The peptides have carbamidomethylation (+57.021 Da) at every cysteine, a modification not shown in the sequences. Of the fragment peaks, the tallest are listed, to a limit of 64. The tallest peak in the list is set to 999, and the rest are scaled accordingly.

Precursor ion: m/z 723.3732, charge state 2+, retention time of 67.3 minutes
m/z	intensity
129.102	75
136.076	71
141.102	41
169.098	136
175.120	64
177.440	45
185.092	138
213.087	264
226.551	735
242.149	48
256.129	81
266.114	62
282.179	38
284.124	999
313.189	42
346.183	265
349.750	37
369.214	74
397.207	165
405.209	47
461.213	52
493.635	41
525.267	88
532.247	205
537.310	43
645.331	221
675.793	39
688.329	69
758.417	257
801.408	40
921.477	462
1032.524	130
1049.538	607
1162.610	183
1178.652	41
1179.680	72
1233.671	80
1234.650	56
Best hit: DPAIQYIIADNGR (prob. 99%)
Modified residues: none | Formula: C63H100N18O21 | Bonds covered: 10 of 12 | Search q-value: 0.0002 | Neutral mass: 1444.732 Da | Order not fixed by the main ion series: D1-P2, N11-G12
Peak identities:
129.102	75	unassigned
136.076	71	imm(Y)
141.102	41	internal PA-CO
169.098	136	internal PA
175.120	64	y1
177.440	45	unassigned
185.092	138	a2
213.087	264	b2
226.551	735	unassigned
242.149	48	internal IQ
256.129	81	a3
266.114	62	b3-H2O
282.179	38	internal PAI
284.124	999	b3
313.189	42	internal AIQ
346.183	265	y3
349.750	37	unassigned
369.214	74	a4
397.207	165	b4
405.209	47	unassigned
461.213	52	y4
493.635	41	unassigned
525.267	88	b5
532.247	205	y5
537.310	43	unassigned
645.331	221	y6
675.793	39	unassigned
688.329	69	b6
758.417	257	y7
801.408	40	b7
921.477	462	y8
1032.524	130	unassigned
1049.538	607	y9
1162.610	183	y10
1178.652	41	unassigned
1179.680	72	unassigned
1233.671	80	unassigned
1234.650	56	unassigned

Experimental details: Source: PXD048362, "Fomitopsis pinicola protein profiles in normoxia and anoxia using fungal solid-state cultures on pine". Biological source: Fomitopsis pinicola. The protease here was trypsin. Data acquired on Orbitrap Exploris 480.